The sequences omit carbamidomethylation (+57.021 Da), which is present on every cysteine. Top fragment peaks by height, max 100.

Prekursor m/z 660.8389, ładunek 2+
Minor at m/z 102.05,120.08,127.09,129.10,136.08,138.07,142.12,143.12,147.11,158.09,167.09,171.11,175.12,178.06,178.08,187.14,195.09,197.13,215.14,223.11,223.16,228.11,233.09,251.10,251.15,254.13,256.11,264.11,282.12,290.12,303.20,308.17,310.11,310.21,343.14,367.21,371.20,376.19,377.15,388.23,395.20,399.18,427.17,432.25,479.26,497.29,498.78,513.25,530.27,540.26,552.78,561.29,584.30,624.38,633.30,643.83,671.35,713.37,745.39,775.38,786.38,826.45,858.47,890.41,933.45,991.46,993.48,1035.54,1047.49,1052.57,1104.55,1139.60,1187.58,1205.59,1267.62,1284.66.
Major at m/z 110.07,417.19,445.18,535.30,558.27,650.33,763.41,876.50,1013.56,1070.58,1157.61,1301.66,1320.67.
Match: YSGHLIDFNVR [0.99]
Modified residues: none | Elemental formula: C60H89N17O17 | Calculated mass: 1319.6622 Da | Precursor mass error: +0.8 ppm | Order taken from the database: none
Fragment annotation:
175.12 y1 +R
388.23 y3 +NV
535.30 y4 +F
650.33 y5 +D
763.41 y6 +I
876.50 y7 +L
1013.56 y8 +H
1070.58 y9 +G
1157.61 y10 +S
251.10 b2 +YS
445.18 b4 +GH
558.27 b5 +L
671.35 b6 +I
786.38 b7 +D
933.45 b8 +F
1047.49 b9 +N
158.09 y1-NH3
371.20 y3-NH3
633.30 y5-NH3
1052.57 y9-H2O
1139.60 y10-H2O
233.09 b2-H2O
290.12 b3-H2O
427.17 b4-H2O
540.26 b5-H2O
223.11 a2
417.19 a4
530.27 a5
1320.67 parent
167.09 internal-GH-CO
195.09 internal-GH
223.16 internal-HL-CO
251.15 internal-HL
264.11 internal-SGH-H2O
282.12 internal-SGH
308.17 internal-GHL
376.19 internal-IDF
377.15 internal-DFN
395.20 internal-SGHL
479.26 internal-HLID
110.07 imm. H
120.08 imm. F
136.08 imm. Y

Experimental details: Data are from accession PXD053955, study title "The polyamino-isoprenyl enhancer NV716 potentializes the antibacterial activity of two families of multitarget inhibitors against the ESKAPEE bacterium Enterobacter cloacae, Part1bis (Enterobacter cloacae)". Taxon: Enterobacter cloacae. Sample details: strain: ATCC 23355; material: cell lysate; extract: streptavidin enrichment of click-labelled proteins. Enzymatic digestion was performed using trypsin. Acquired on Q Exactive Plus. Fragments with a clear isotope pattern were recalculated as singly charged ions.